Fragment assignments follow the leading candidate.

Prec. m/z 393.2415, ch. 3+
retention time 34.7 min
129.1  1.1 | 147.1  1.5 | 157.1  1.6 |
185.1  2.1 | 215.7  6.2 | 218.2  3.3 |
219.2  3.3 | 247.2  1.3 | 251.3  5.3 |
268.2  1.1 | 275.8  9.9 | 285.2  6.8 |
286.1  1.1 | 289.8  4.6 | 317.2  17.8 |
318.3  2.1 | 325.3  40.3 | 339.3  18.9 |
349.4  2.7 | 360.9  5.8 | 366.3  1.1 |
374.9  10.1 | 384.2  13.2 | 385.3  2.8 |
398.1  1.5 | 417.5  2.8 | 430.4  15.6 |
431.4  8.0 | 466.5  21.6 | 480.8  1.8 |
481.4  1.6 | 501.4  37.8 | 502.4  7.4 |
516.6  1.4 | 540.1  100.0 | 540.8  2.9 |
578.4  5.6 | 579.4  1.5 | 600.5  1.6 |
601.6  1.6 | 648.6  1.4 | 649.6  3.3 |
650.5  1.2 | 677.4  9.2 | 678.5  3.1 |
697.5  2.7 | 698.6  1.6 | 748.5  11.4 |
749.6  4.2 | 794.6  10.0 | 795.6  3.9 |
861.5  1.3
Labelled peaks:
| m/z | ion |
|---|---|
| 215.7 | y4++ |
| 218.2 | y2 |
| 219.2 | a2 |
| 251.3 | y5++ |
| 289.8 | b5++ |
| 317.2 | y3 |
| 339.3 | b6++ |
| 349.4 | y7++ |
| 374.9 | b7++ |
| 384.2 | b3 |
| 385.3 | b3 13C |
| 430.4 | y4 |
| 466.5 | y9++ |
| 501.4 | y5 |
| 502.4 | y5 13C |
| 540.1 | y10++ |
| 578.4 | b5 |
| 579.4 | b5 13C |
| 677.4 | b6 |
| 678.5 | b6 13C |
| 697.5 | y7 |
| 698.6 | y7 13C |
| 748.5 | b7 |
| 749.6 | b7 13C |
| 794.6 | y8 |
| 795.6 | y8 13C |
| 861.5 | b8 |
Leading candidate: VFHPPVAIVAK 99%
Modified residues: none
Monoisotopic mass: 1176.7019 Da
Precursor mass error: +0.6 ppm
Bonds covered: 9 of 10
Stretches of unproven order: A10-K11

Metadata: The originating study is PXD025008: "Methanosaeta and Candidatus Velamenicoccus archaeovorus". Conditions of this sample: run type: fraction series; organism: Methanosaeta and Candidatus Velamenicoccus archaeovorus (enrichment culture); material: cells; medium: methanogenic medium with limonene as carbon source; fraction: gel slice 01. The protease here was trypsin. Which instrument and fragmentation? LTQ Orbitrap Velos and CID. MS2 resolution: low (0.5 m/z tolerance).